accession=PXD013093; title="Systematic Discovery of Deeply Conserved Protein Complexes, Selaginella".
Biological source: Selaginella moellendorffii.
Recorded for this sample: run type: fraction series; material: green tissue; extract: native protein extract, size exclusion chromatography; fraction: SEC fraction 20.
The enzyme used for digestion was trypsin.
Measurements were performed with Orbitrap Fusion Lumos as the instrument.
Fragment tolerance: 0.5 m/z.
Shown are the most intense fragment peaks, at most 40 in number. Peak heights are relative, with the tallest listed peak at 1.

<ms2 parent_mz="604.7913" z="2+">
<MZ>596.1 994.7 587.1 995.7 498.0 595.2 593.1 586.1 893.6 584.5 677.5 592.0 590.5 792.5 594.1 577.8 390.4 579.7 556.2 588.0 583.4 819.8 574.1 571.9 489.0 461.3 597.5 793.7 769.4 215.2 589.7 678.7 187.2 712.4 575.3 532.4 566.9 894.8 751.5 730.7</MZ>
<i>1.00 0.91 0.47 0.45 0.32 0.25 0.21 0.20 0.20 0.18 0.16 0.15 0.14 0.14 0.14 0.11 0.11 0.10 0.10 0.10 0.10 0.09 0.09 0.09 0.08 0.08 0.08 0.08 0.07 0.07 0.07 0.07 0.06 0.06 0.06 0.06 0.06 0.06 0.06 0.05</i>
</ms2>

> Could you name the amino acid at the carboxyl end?
Arginine [R].

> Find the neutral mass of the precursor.
Subtract 1.00728 from the m/z and multiply the result by 2: 1207.568 Da.

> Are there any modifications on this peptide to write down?
Modifications to report: none.

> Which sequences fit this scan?
1. TITTDSEAGGTR	near certain

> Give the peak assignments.
a2 at 187.2, b2 at 215.2, y4 at 390.4, y5 at 461.3, y10-H2O²⁺ at 489.0, y10²⁺ at 498.0, b5 at 532.4, y6 at 590.5, precursor-H2O²⁺ at 596.1, y7 at 677.5, y7 M+1 at 678.7, y8 at 792.5, y8 M+1 at 793.7, y9 at 893.6, y9 M+1 at 894.8, y10 at 994.7, y10 M+1 at 995.7

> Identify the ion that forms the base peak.
The peak at m/z 596.1 is the ion precursor-H2O²⁺, which here means the whole peptide after loss of water.

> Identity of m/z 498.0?
m/z 498.0 is y10²⁺: the last 10 residues (TTDSEAGGTR), charge 2+.

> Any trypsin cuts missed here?
No missed sites.

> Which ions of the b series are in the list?
b2 and b5.